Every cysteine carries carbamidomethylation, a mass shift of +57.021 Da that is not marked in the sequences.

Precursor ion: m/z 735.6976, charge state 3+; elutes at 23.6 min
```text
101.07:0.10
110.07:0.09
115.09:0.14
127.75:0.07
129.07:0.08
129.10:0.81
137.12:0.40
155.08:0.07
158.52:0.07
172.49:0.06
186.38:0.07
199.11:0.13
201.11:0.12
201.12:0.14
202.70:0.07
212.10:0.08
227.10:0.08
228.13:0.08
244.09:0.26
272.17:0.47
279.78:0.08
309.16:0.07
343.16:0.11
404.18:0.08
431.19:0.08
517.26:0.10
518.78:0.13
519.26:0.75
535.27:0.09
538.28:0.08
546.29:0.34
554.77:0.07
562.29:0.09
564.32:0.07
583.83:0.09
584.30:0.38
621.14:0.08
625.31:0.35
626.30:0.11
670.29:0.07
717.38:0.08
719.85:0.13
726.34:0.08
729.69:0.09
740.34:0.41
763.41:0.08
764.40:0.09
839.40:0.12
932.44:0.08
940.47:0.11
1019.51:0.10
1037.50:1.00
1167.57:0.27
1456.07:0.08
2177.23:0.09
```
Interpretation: KAGPAKEQEPMPTVDSHEPR with an M+1 precursor
Assignment confidence: highly likely
Mods: none
Elemental formula: C93H150N28O32S
Calculated mass: 2203.0692 Da
Protein match: Jupiter microtubule associated homolog 2 (JPT2, Q9H910)
Organism: Homo sapiens
Measured neutral mass: 2204.071 Da (M+1 peak)
Order not fixed by the main ion series: K1-P10, P12-T13, H17-E18, P19-R20
Annotation: 101.07 (immonium Q), 110.07 (immonium H), 129.07 (internal-AG), 155.08 (internal-GP), 199.11 (internal-PT), 201.12 (internal-TV), 227.10 (internal-EP), 272.17 (y2+), 518.78 (b10++), 519.26 (y9++), 538.28 (y4+), 584.30 (b11++), 625.31 (y5+), 729.69 (precursor-NH3+++), 740.34 (y6+), 839.40 (y7+), 1019.51 (b10-NH3+), 1037.50 (y9+), 1167.57 (b11+)

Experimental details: The sample was obtained from Homo sapiens. Experimental condition: strain: MCF-7; material: cell lysate; method: SILAC, Q Exactive; silac pair: MCF-7 vs MCF-7 control. The peptides result from digestion with trypsin. The peptide ions were fragmented by HCD.